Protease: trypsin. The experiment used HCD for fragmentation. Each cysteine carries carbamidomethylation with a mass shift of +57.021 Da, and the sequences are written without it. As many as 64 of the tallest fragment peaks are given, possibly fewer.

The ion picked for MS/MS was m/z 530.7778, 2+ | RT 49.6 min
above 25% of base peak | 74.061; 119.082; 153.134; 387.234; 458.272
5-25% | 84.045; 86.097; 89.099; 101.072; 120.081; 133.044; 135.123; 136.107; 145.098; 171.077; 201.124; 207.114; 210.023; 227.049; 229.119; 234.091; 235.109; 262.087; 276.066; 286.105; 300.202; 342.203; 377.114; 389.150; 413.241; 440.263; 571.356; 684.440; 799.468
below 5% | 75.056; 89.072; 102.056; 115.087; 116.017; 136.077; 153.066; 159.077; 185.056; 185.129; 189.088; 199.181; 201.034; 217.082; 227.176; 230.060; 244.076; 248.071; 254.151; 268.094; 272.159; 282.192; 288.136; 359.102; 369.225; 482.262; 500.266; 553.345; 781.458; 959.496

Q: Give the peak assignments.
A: a1 (74.061); y1 (153.134); y3 (387.234); y4 (458.272); y2 (300.202); imm. L/I (86.097); y1-H2O (135.123); y7 (799.468); y5 (571.356); imm. F (120.081); b3 (377.114); internal DL (229.119); b2 (262.087); internal CD (276.066); y1-NH3 (136.107); y6 (684.440); internal DLL (342.203); imm. C(cam) (133.044); a2 (234.091); internal CDL (389.150); internal SF (235.109); internal DLLA (413.241); internal DL-CO (201.124); internal SF-CO (207.114); y4-H2O (440.263); internal LL (227.176); internal LAS (272.159); y2-H2O (282.192); internal LAS-H2O (254.151); internal LA (185.129); y8 (959.496); internal LL-CO (199.181); b3-H2O (359.102); y7-H2O (781.458); internal AS (159.077); b2-H2O (244.076); y5-H2O (553.345); internal CD-CO (248.071); y3-H2O (369.225)

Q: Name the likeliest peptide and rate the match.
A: TCDLLASFK[+6.0201]
Confidence: almost certain, 99%

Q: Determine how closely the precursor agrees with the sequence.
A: That is an error of +4.2 ppm, since the calculated m/z is 530.7756.

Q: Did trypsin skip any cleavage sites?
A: Missed cleavages: none.

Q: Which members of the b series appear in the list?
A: b2 and b3.

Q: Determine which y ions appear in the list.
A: y1, y2, y3, y4, y5, y6, y7 and y8.